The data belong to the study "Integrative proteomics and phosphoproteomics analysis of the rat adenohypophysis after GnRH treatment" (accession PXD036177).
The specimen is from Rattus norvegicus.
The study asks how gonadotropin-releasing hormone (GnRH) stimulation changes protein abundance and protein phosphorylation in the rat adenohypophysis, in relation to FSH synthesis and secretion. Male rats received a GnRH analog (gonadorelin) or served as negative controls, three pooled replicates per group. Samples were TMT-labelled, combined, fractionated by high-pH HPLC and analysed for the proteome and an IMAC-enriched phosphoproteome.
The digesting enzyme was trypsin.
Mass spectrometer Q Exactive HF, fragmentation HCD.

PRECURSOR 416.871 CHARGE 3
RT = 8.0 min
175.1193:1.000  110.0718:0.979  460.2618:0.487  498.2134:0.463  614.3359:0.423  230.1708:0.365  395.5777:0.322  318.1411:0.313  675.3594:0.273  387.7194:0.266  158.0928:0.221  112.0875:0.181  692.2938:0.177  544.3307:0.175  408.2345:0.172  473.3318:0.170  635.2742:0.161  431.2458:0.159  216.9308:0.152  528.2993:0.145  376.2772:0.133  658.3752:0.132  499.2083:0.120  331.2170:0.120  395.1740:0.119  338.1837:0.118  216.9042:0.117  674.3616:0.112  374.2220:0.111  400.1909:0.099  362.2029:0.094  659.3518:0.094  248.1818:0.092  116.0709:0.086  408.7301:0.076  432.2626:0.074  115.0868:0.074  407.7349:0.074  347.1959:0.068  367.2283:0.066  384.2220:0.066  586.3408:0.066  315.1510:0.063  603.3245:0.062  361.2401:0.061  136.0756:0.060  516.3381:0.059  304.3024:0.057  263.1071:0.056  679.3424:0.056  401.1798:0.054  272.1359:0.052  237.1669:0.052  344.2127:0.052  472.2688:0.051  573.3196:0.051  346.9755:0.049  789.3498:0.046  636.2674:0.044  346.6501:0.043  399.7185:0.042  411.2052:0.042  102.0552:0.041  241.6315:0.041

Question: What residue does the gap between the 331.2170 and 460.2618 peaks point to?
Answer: A gap of 129.0448 fits glutamate (E), residue mass 129.0426.

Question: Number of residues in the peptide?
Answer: The peptide has 8 residues.

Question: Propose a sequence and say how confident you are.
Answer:
1. [TMT6plex]-TEPGHC[Carbamidomethyl]YR: 99%

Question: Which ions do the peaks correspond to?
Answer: 102.0552 imm. E, 110.0718 imm. H, 112.0875 imm. R-NH3, 136.0756 imm. Y, 158.0928 y1-NH3+, 175.1193 y1+, 230.1708 intact tag, 318.1411 y4++, 331.2170 b1+, 338.1837 y2+, 346.6501 y5++, 395.1740 y6++, 432.2626 a2+, 460.2618 b2+, 498.2134 y3+, 586.3408 a4+, 614.3359 b4+, 635.2742 y4+, 692.2938 y5+, 789.3498 y6+

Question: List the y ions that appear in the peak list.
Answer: y1, y2, y3, y4, y5 and y6.

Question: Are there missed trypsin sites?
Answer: No.

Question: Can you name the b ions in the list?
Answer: b1, b2 and b4.